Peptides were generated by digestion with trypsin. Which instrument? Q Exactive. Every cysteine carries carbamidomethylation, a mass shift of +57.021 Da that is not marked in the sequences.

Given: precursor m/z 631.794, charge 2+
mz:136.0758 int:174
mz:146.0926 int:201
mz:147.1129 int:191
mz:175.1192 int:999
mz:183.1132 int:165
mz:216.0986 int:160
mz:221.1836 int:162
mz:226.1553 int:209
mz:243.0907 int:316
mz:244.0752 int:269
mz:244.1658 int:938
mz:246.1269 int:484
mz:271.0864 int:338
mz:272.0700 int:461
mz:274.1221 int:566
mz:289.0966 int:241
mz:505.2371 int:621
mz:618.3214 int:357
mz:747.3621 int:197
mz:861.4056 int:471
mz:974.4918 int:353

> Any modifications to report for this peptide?
The answer is no.

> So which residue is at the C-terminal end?
Arginine, symbol R.

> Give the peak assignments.
175.1192 → y1
505.2371 → y5
618.3214 → y6
747.3621 → y7
861.4056 → y8
974.4918 → y9
289.0966 → b2
271.0864 → b2-H2O
272.0700 → b2-NH3
216.0986 → internal SAG
246.1269 → internal CI-CO
274.1221 → internal CI

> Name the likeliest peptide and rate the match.
#1 QCINEISAGDR 99%